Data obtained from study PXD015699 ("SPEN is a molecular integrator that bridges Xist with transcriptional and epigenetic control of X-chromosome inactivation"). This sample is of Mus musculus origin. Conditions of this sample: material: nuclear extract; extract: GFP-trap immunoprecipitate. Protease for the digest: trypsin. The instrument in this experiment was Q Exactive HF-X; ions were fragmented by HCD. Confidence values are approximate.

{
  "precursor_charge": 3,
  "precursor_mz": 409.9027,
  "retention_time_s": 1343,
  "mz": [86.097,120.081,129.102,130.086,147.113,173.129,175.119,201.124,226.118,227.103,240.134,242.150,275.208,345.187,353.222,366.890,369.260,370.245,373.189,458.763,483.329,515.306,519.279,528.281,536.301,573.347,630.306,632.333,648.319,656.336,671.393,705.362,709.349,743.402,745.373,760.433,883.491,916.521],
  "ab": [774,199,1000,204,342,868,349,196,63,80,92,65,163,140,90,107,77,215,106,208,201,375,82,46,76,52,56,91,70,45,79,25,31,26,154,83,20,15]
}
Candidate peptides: {"KQLLPEEDKK": "very strong, 99%"}
Modified residues: none | Intensity explained: 57% | Backbone bonds with an ion: 6 of 9 | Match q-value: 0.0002 | Neutral mass: 1226.686 Da | Order not fixed by the main ion series: K1-L3, E7-D8
Interpreted peaks:
imm. L/I: 86.097
b2-H2O(2+): 120.081
y1-H2O: 129.102
y1-NH3: 130.086
y1: 147.113
internal-PE: 227.103
b2-NH3: 240.134
internal-QL: 242.150
y2: 275.208
b3-NH3: 353.222
b3: 370.245
y6(2+): 373.189
b4: 483.329
y4: 519.279
y5-H2O: 630.306
y5: 648.319
y6: 745.373